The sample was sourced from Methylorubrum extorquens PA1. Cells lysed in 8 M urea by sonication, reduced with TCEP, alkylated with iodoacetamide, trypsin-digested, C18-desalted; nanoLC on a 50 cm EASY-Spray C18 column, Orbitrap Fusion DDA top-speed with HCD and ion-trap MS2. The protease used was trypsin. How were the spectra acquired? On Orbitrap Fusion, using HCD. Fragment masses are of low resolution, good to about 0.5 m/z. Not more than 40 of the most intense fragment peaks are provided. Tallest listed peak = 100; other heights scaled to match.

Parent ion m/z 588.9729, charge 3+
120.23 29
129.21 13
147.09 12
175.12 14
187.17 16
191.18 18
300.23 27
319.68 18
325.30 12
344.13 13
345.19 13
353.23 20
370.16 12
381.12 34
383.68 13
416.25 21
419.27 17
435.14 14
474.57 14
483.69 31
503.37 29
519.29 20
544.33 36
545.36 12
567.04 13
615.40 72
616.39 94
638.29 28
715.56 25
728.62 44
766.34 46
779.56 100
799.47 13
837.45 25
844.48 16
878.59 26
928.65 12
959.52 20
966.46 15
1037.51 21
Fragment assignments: 129.21 (y1-H2O); 147.09 (y1); 319.68 (b6^2); 383.68 (b8^2); 416.25 (y4); 419.27 (b9^2); 483.69 (b10^2); 519.29 (b11^2); 544.33 (y5); 545.36 (y5+i); 615.40 (y6); 638.29 (b6); 728.62 (y7); 766.34 (b8); 799.47 (y8); 837.45 (b9); 928.65 (y9); 966.46 (b10); 1037.51 (b11)
First choice: HWAEGGAGAEALAQAVVK [99%]
Elemental formula: C78H121N23O24
Calculated mass: 1763.8955 Da
Precursor error: +0.8 ppm
Protein's organism: Methylorubrum extorquens
Measured neutral mass: 1763.897 Da
Order not shown by the fragments: H1-G6, A7-G8, A15-V17